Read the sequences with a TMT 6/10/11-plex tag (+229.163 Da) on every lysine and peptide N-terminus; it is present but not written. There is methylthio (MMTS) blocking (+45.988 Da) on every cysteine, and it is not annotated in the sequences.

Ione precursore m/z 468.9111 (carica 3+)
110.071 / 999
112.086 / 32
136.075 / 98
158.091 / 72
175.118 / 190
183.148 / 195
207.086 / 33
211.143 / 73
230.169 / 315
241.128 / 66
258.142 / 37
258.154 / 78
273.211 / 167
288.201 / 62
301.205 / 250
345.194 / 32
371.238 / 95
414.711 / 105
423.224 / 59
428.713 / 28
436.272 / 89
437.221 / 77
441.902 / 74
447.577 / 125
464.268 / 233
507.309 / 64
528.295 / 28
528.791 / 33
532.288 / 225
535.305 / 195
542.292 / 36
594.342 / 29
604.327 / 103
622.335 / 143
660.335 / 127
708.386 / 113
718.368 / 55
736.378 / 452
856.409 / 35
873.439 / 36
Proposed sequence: AYASNHPIM(ox)R
Assignment confidence: very high
Close rivals: none
Elemental formula: C58[13C]4H98N17[15N]O17S
Matched intensity: 88%
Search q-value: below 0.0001
Protein match: Carboxypeptidase D (Cpd, Q9JHW1)
Species: Rattus norvegicus
Observed mass: 1403.711 Da
Order taken from the database: P7-I8
Matched peaks: immonium H 110.07, immonium R-NH3 112.09, immonium Y 136.08, y1-NH3 158.09, y1 175.12, internal PI-CO 183.15, internal PI 211.14, tag ion 230.17, y2-CH4SO 258.15, a1 273.21, b1 301.21, y3-CH4SO 371.24, b6-NH3^2+ 428.71, a2 436.27, b6^2+ 437.22, parent-CH4SO^3+ 447.58, b2 464.27, a3 507.31, y4 532.29, b3 535.31, b8^2+ 542.29, a4 594.34, b4-H2O 604.33, b4 622.34, a5 708.39, b5-H2O 718.37, b5 736.38, b6-NH3 856.41, b6 873.44

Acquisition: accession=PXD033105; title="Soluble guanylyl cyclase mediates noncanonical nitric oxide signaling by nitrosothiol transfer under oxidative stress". The study's record names Mus musculus and Rattus norvegicus. The sample was digested using trypsin. Source instrument: Q Exactive HF.